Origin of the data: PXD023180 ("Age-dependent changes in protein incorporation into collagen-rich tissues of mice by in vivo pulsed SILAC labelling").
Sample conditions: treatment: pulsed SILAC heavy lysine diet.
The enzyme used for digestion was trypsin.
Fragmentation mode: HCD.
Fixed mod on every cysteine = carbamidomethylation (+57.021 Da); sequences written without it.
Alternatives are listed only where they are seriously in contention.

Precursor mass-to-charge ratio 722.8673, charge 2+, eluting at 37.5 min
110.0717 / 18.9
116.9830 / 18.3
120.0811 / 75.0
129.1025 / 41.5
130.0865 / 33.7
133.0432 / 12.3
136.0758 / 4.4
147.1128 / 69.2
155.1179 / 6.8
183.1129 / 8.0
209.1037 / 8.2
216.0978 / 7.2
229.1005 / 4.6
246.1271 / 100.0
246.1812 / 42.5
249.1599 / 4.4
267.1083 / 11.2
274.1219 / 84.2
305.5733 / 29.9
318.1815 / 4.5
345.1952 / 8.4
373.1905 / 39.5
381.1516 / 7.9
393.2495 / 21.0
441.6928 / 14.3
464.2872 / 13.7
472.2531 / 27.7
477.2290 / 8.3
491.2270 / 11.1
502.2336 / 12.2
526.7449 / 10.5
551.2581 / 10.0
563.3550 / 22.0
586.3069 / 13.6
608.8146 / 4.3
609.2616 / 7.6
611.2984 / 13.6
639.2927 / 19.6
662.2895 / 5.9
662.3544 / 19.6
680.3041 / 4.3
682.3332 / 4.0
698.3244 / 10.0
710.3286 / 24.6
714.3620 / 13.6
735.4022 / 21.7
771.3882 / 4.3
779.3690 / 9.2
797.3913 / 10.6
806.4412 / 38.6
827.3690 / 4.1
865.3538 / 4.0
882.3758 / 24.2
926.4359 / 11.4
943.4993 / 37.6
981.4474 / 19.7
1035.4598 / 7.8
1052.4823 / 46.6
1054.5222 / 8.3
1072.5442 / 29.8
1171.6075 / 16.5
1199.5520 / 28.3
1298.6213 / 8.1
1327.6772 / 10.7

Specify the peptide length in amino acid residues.
It has 13 residues.

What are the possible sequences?
CLVEHAGDVAFVK 0.99

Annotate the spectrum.
147.1128: y(1), 246.1812: y(2), 393.2495: y(3), 464.2872: y(4), 563.3550: y(5), 735.4022: y(7), 806.4412: y(8), 943.4993: y(9), 472.2531: y(9) 2+, 1072.5442: y(10), 1171.6075: y(11), 586.3069: y(11) 2+, 274.1219: b(2), 373.1905: b(3), 502.2336: b(4), 639.2927: b(5), 710.3286: b(6), 882.3758: b(8), 441.6928: b(8) 2+, 981.4474: b(9), 491.2270: b(9) 2+, 1052.4823: b(10), 526.7449: b(10) 2+, 1199.5520: b(11), 1298.6213: b(12), 129.1025: y(1)-H2O, 130.0865: y(1)-NH3, 1054.5222: y(10)-H2O, 133.0432: a(1), 246.1271: a(2), 345.1952: a(3), 611.2984: a(5), 682.3332: a(6), 209.1037: internal HA, 267.1083: internal EH, 318.1815: internal VAF, 381.1516: internal HAGD, 110.0717: immonium H, 120.0811: immonium F

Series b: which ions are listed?
b2, b3, b4, b5, b6, b8, b9, b10, b11 and b12.

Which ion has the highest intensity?
The signal at m/z 246.1271 corresponds to a(2), namely the first 2 residues (CL), charge 1+, minus CO.